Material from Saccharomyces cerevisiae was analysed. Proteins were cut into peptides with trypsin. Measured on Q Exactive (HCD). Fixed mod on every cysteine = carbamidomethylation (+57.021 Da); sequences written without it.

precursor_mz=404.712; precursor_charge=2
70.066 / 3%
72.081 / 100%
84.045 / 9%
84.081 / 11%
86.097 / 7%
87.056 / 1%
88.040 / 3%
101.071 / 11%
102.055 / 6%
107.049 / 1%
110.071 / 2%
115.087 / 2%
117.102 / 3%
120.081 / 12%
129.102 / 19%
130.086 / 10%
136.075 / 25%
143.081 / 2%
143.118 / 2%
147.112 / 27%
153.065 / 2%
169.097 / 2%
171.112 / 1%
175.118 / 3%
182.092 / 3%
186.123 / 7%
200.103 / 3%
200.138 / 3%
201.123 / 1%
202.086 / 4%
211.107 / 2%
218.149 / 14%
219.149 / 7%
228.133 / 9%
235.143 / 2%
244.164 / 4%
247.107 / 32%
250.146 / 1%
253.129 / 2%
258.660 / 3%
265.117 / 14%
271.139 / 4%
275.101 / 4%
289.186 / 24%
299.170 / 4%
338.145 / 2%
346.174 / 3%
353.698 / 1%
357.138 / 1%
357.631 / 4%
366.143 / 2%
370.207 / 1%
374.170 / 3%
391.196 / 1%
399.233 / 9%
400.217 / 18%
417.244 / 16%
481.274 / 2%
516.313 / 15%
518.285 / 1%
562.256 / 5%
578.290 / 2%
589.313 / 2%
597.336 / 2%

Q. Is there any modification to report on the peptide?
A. The answer is no.

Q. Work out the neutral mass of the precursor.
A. Using (m/z − 1.00728) × 2, the mass is 807.409 Da.

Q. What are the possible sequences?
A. {"EYVQAAK": "confident, 99%"}

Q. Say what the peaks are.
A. 72.081 (imm. V), 84.045 (imm. E-H2O), 84.081 (imm. K-NH3), 101.071 (imm. Q), 102.055 (a(1)), 115.087 (AA-CO internal), 129.102 (y(1)-H2O), 130.086 (y(1)-NH3), 136.075 (imm. Y), 143.081 (AA internal), 147.112 (y(1)), 200.103 (QA internal), 200.138 (y(2)-H2O), 201.123 (y(2)-NH3), 218.149 (y(2)), 228.133 (VQ internal), 250.146 (y(5)-NH3++), 258.660 (y(5)++), 265.117 (a(2)), 271.139 (QAA internal), 275.101 (b(2)-H2O), 289.186 (y(3)), 299.170 (VQA internal), 370.207 (VQAA internal), 374.170 (b(3)-H2O), 391.196 (YVQ internal), 399.233 (y(4)-H2O), 400.217 (y(4)-NH3), 417.244 (y(4)), 516.313 (y(5))